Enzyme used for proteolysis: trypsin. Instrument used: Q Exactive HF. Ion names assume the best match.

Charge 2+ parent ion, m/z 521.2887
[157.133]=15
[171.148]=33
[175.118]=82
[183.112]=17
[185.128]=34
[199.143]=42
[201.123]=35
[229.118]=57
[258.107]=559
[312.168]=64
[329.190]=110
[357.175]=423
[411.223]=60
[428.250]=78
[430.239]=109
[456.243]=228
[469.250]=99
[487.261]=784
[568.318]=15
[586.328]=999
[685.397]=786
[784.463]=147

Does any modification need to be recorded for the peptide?
No.

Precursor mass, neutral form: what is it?
Neutral mass: 1040.563 Da; formula: (m/z − 1.00728) × 2.

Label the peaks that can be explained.
175.118: y1+
329.190: y3+
430.239: y4+
487.261: y5+
586.328: y6+
685.397: y7+
784.463: y8+
258.107: b3+
357.175: b4+
456.243: b5+
312.168: y3-NH3+
469.250: y5-H2O+
568.318: y6-H2O+
428.250: a5+
171.148: internal VV-CO
199.143: internal VV
201.123: internal EV-CO
229.118: internal EV

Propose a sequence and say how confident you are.
GAEVVVGTPGR 99%

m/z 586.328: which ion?
Assignment for m/z 586.328: y6+, i.e. the last 6 residues (VGTPGR), charge 1+.

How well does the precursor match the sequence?
Since the calculated m/z is 521.2880, the error works out to +1.3 ppm.

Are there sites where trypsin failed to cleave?
None present.

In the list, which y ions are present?
y1, y3, y4, y5, y6, y7 and y8.